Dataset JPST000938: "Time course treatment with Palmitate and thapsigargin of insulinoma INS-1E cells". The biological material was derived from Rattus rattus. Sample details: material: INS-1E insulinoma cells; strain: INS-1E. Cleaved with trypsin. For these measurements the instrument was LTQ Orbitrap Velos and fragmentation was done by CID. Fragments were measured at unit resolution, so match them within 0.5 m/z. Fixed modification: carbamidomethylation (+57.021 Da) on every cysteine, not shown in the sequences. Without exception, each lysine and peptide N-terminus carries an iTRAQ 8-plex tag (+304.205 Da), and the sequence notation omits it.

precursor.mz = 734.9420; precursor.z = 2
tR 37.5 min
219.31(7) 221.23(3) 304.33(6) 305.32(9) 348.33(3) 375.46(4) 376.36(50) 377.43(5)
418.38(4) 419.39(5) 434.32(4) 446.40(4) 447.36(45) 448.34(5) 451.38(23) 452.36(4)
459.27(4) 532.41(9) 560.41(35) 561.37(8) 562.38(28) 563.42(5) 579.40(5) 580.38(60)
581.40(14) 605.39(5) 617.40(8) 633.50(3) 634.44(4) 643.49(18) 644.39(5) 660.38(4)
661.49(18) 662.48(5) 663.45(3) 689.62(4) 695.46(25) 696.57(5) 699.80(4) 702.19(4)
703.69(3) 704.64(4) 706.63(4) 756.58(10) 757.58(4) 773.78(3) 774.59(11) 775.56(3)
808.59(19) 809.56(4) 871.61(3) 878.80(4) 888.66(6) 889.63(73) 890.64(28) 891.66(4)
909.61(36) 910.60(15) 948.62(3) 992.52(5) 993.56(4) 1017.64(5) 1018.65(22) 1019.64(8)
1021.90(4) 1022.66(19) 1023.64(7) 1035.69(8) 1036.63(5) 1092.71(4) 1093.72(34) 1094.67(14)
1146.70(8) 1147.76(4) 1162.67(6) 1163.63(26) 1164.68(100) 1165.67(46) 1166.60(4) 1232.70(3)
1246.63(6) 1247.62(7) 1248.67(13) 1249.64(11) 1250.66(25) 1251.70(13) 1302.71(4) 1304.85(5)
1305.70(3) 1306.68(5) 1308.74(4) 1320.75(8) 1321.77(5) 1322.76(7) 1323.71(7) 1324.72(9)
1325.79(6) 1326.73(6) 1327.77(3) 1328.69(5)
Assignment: AALTIDEK, probability 99%
Calculated mass: 1467.8758 Da | Precursor error: -4.3 ppm | Share of listed intensity explained: 58% | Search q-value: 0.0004 | Protein: Alpha-1-antiproteinase (SERPINA1, P34955) | Protein positions: 358-365 | Measured neutral mass: 1467.869 Da | Residues whose order the peaks leave open: none
Fragment ions: a1 at 348.33; b1 at 376.36; b1 isotope at 377.43; a2 at 419.39; y1-17 at 434.32; b2 at 447.36; b2 isotope at 448.34; y1 at 451.38; y1 isotope at 452.36; a3 at 532.41; b3 at 560.41; b3 isotope at 561.37; y2-18 at 562.38; y2 at 580.38; y2 isotope at 581.40; a4 at 633.50; b4-18 at 643.49; b4-18 isotope at 644.39; b4 at 661.49; b4 isotope at 662.48; y3 at 695.46; y3 isotope at 696.57; b5-18 at 756.58; b5-18 isotope at 757.58; b5 at 774.59; b5 isotope at 775.56; y4 at 808.59; y4 isotope at 809.56; b6-18 at 871.61; b6 at 889.63; b6 isotope at 890.64; y5 at 909.61; y5 isotope at 910.60; b7 at 1018.65; b7 isotope at 1019.64; y6 at 1022.66; y6 isotope at 1023.64; y7 at 1093.72; y7 isotope at 1094.67